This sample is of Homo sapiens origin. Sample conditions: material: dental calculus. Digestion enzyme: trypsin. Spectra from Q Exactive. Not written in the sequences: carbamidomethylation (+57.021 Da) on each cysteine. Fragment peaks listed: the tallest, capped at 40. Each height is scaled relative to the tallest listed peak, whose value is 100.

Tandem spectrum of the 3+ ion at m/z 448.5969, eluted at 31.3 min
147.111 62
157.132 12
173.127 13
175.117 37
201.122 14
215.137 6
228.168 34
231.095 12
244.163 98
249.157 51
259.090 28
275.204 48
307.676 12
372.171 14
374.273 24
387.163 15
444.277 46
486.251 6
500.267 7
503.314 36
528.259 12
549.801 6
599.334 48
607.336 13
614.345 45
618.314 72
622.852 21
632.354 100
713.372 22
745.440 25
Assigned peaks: 632.354 (y5); 147.111 (y1); 599.334 (b5); 275.204 (y2); 614.345 (y5-H2O); 503.314 (y4); 228.168 (b2); 259.090 (internal Q[+0.9840]E); 745.440 (y6); 374.273 (y3); 622.852 (y10++); 372.171 (internal Q[+0.9840]EL); 307.676 (y5-H2O++); 231.095 (internal Q[+0.9840]E-CO); 500.267 (internal KQ[+0.9840]EL); 486.251 (b4); 549.801 (y9-H2O++)
Rank 1: VKQ[+0.9840]ELLEEVKK
Confidence in the match: good
Other possibilities: none
Elemental formula: C60H106N14O20 | Calculated mass: 1342.7708 Da | Explained intensity: 56% | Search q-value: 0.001 | From protein: Vasodilator-stimulated phosphoprotein (VASP, P50552) | Order not shown by the fragments: Q3-E4